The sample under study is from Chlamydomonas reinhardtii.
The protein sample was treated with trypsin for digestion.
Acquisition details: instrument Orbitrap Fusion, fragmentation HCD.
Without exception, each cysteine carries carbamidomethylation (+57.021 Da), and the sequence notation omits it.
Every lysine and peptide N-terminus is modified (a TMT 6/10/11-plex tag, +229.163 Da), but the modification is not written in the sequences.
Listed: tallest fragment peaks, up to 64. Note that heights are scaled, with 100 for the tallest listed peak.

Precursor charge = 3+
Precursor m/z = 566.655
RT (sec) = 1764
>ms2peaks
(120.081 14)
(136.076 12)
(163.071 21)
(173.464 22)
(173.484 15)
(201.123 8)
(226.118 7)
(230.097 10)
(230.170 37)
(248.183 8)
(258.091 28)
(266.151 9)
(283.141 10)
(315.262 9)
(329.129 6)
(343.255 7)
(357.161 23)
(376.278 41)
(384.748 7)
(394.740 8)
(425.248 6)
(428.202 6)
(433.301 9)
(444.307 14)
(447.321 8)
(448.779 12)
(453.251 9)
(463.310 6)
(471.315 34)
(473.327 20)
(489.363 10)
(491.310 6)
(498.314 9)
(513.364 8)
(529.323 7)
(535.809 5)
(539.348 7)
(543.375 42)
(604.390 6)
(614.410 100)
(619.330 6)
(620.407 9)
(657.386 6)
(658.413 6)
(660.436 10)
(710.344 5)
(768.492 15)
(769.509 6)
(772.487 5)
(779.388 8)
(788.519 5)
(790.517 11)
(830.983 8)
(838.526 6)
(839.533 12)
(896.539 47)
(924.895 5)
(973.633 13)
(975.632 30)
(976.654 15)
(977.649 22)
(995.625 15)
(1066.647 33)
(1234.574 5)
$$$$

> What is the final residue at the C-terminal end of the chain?
Glycine [G].

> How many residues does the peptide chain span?
Residue count: 16.

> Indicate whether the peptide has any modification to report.
No modification to report.

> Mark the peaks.
| m/z | ion |
|---|---|
| 163.071 | y2+ |
| 444.307 | b2+ |
| 543.375 | b3+ |
| 614.410 | b4+ |
| 768.492 | b6+ |
| 839.533 | b7+ |
| 896.539 | b8+ |
| 995.625 | b9+ |
| 1066.647 | b10+ |
| 283.141 | int. PGAG |
| 329.129 | int. APC |
| 357.161 | int. PCV |
| 428.202 | int. VAPC |
| 453.251 | int. PGAGVA |
| 230.170 | tag ion |

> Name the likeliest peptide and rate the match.
TLVAPGAGVAPCVLSG [0.99]

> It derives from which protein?
Uncharacterized protein (CHLRE_09g392867v5, A0A2K3DCH9), residues 2908 to 2923 (not unique: other genes encoding it, 1).

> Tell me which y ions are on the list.
y2.

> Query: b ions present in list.
b2, b3, b4, b6, b7, b8, b9 and b10.